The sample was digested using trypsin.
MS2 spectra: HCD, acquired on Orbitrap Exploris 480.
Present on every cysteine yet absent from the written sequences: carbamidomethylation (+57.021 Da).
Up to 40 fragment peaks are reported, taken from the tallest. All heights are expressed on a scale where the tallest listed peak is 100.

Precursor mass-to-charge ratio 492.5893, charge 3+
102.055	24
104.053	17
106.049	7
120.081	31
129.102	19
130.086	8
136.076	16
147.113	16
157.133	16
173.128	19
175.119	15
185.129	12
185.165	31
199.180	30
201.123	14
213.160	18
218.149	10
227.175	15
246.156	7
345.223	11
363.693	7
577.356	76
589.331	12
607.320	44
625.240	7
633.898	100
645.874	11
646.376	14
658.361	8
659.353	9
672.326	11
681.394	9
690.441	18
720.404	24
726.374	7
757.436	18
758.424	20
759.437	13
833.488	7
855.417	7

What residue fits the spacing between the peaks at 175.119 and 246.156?
Spacing 71.037 -> alanine (A), residue mass 71.037.

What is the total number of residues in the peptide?
The peptide is 13 residues long.

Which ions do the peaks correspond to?
175.12 -> y1+ | 246.16 -> y2+ | 345.22 -> y3+ | 607.32 -> y5+ | 720.40 -> y6+ | 833.49 -> y7+ | 102.06 -> a1+ | 120.08 -> Imm-F

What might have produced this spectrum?
EAANQELLDFVAR (0.99)

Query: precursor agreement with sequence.
The m/z should be 492.5878 in theory, so the error is +3.0 ppm.

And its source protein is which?
Acyl-CoA dehydrogenase (mmgC, A0A6N2VPT5, Bacteroides intestinalis), residues 495 to 507 (not unique: other genes encoding it, 3).

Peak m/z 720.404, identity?
m/z 720.404: y6+, the last 6 residues (LDFVAR), charge 1+.

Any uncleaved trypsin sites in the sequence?
There are none.